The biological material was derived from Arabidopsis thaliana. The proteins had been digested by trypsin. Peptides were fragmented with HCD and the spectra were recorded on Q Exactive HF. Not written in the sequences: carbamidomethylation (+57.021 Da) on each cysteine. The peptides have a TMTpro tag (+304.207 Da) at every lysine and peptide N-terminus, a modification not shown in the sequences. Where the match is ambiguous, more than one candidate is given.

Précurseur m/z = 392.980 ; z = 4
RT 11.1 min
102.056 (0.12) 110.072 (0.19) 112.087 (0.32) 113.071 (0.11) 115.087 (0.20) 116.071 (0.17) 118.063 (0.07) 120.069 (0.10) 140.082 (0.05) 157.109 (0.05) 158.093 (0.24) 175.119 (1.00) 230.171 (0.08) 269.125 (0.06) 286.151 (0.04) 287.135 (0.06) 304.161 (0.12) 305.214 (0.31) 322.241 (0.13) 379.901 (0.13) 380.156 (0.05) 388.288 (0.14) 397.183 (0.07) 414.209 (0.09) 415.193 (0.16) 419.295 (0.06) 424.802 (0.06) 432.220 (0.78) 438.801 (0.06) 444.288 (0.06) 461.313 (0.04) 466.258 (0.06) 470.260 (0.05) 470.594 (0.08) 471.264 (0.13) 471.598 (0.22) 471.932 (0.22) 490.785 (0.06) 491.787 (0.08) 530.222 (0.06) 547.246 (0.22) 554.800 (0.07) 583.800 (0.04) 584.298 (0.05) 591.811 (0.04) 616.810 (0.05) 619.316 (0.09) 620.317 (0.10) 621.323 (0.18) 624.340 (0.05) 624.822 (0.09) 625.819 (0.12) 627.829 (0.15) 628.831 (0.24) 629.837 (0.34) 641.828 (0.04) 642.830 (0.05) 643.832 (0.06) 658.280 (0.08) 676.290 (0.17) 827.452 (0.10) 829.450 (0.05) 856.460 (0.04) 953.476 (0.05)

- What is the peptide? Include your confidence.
  RKEDQER
Certainty: 99%
Also possible: none

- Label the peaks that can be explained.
  102.056 = immonium E, 112.087 = immonium R-NH3, 157.109 = y1-H2O, 158.093 = y1-NH3, 175.119 = y1, 286.151 = y2-H2O, 287.135 = y2-NH3, 304.161 = y2, 305.214 = cleaved tag, 379.901 = b4+++, 414.209 = y3-H2O, 415.193 = y3-NH3, 432.220 = y3, 438.801 = b2-NH3++, 461.313 = b1, 530.222 = y4-NH3, 547.246 = y4, 554.800 = y6++, 658.280 = y5-H2O, 676.290 = y5

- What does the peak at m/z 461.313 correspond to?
  The peak at m/z 461.313 belongs to b1, i.e. the first residue (R), charge 1+.

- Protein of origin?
  Eukaryotic translation initiation factor 3 subunit A (TIF3A1, Q9LD55), residues 574 to 580; the same sequence is also encoded elsewhere (other genes: 3).

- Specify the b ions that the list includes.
  b1 and b4.